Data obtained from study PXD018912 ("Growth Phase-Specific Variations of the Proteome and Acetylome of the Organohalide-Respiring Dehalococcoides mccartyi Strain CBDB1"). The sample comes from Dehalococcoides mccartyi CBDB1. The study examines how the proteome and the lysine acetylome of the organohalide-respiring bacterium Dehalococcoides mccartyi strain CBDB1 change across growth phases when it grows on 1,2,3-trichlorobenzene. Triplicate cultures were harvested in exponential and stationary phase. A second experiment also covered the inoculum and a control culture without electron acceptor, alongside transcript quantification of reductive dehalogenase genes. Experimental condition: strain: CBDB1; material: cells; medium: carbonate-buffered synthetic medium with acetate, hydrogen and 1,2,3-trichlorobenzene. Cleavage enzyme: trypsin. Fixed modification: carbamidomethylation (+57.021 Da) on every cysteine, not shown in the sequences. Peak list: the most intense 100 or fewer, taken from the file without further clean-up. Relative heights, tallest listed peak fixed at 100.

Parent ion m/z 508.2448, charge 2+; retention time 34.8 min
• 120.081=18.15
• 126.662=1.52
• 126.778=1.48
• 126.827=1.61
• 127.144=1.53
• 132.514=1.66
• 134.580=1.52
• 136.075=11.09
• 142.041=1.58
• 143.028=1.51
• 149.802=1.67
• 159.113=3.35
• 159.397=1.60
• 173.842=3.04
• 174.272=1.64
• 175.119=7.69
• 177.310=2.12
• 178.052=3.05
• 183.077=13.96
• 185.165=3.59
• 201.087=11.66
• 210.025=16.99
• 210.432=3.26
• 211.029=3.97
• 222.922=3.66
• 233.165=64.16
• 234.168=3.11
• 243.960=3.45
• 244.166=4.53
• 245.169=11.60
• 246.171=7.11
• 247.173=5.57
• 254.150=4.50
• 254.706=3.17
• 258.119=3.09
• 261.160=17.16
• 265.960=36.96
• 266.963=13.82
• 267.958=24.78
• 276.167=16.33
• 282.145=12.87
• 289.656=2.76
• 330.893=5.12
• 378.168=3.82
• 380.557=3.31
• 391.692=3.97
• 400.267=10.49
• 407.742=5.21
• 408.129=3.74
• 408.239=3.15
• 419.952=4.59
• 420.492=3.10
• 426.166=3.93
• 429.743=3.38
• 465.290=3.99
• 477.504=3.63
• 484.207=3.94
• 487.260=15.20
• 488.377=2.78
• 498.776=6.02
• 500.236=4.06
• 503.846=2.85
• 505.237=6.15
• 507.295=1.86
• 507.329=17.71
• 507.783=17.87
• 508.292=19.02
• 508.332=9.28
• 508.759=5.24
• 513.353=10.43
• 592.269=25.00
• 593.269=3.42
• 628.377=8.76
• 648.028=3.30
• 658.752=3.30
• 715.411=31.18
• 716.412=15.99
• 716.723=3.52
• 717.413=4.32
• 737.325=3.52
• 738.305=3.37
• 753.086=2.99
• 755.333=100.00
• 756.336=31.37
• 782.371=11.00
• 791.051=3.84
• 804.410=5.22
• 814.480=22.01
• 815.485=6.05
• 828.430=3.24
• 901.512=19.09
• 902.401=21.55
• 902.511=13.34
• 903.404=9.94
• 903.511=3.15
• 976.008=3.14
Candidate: LFYSNDTR
Match probability: 0.99
Molecular formula: C45H66N12O15 | Calculated mass: 1014.4771 Da | Intensity explained: 38% | Cleavages seen: 6 of 7 | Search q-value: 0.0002 | Taxon: Dehalococcoides mccartyi | Residues whose order the peaks leave open: N5-D6
Peak identities:
m/z 755.33: y6
m/z 233.17: a2
m/z 756.34: y6 M+1
m/z 592.27: y5
m/z 902.40: y7
m/z 120.08: immonium F
m/z 261.16: b2
m/z 276.17: y2
m/z 136.08: immonium Y
m/z 903.40: y7 M+1
m/z 175.12: y1
m/z 505.24: y4
m/z 378.17: y6(2+)
m/z 737.33: y6-18
m/z 593.27: y5 M+1
m/z 738.31: y6-17
m/z 234.17: a2 M+1